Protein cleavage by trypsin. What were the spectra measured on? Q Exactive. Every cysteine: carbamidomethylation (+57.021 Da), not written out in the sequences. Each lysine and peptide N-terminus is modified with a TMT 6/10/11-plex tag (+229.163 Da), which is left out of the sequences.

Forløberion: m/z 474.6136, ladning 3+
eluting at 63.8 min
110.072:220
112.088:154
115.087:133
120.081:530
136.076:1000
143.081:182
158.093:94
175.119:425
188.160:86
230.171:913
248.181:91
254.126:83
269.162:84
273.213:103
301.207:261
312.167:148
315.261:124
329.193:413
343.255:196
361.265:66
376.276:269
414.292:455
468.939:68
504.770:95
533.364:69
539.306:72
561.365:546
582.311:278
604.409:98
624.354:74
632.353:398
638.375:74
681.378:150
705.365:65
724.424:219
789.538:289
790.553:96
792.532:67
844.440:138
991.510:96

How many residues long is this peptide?
Peptide length = 10 residues.

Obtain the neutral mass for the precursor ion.
Taking the proton mass 1.00728 off the m/z and then multiplying by 3 gives 1420.819 Da.

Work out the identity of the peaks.
y1 = 175.119 | y3 = 329.193 | y8^2+ = 504.770 | b1 = 301.207 | b2 = 414.292 | b3 = 561.365 | b4 = 724.424 | b9^2+ = 624.354 | y1-NH3 = 158.093 | y3-NH3 = 312.167 | y5-NH3 = 582.311 | y6-NH3 = 681.378 | y7-NH3 = 844.440 | y8-NH3 = 991.510 | a1 = 273.213 | a3 = 533.364 | parent-NH3^3+ = 468.939 | immonium R-NH3 = 112.088 | immonium F = 120.081 | immonium Y = 136.076 | cleaved tag = 230.171

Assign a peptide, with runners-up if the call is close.
ALFYVNRPGR, firm, 99%